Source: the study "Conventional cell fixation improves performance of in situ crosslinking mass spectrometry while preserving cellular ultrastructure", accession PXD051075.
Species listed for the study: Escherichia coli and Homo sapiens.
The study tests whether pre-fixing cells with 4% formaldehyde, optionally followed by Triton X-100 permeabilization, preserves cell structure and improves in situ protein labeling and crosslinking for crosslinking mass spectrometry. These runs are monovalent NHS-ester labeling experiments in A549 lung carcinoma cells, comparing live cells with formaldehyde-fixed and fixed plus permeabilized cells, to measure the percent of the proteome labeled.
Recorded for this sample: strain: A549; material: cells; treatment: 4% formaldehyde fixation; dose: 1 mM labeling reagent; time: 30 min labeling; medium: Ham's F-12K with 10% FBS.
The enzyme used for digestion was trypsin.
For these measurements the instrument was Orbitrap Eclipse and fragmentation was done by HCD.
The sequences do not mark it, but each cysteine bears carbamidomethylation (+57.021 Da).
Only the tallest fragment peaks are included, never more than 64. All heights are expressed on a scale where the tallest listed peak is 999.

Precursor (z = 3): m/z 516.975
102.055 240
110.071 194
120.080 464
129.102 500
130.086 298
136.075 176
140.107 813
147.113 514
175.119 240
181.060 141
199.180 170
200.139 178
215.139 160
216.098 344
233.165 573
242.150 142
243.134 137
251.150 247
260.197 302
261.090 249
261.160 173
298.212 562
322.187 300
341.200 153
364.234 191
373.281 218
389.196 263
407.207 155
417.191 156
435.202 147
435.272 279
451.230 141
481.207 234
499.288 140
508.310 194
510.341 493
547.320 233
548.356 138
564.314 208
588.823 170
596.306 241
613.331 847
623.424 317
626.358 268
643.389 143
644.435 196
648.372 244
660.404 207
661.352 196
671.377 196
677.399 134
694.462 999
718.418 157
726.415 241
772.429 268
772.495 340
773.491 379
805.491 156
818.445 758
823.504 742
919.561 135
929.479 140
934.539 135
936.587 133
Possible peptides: {"LK(+56.03)GSGNLEAIHIIK": "weak"}
Neutral mass: 1547.903 Da
Matched peaks:
102.055,Imm-E
110.071,Imm-H
129.102,y1-18
130.086,y1-17
147.113,y1
260.197,y2
298.212,b2
322.187,internal AIH
364.234,internal IHI
373.281,y3
435.272,internal AIHI
451.230,internal EAIH
499.288,b5
510.341,y4
588.823,b11^2
596.306,b6-17
613.331,b6
623.424,y5
626.358,y12^2
694.462,y6
718.418,y13^2
726.415,b7
805.491,y7-18
823.504,y7
919.561,y8-17
936.587,y8